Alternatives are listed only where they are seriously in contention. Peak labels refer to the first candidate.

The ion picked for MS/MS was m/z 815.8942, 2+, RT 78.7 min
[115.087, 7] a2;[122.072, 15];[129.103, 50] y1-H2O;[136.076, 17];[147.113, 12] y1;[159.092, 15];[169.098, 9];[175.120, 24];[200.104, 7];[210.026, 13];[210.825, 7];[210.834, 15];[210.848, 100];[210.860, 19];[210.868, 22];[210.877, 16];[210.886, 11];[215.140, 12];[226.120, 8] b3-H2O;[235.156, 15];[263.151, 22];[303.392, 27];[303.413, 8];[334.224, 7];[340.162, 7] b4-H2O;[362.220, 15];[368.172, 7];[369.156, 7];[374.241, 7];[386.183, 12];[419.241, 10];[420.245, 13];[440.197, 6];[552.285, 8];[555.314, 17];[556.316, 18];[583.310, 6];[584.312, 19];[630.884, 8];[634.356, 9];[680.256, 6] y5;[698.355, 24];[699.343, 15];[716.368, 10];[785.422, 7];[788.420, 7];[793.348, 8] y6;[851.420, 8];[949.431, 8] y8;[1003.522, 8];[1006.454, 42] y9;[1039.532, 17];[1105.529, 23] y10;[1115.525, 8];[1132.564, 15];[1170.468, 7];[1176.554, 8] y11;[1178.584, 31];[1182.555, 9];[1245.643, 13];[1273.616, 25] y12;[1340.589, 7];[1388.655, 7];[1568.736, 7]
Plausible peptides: {"AATNPAVGGVLEC[+57.0215]DEK": "99%"}
PTMs: carbamidomethylation on C13; Calculated mass: 1629.7668 Da; Explained intensity: 22%; Bonds covered: 8 of 15; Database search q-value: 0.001; From protein: Dehydrogenase/reductase 4 (Dhrs4, Q9VRJ4); Protein's organism: Drosophila melanogaster; Termini: one end was not made by the enzyme

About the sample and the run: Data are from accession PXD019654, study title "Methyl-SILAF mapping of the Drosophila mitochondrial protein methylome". organism=Drosophila melanogaster. Proteolysis was carried out with trypsin. Fragmentation used: HCD.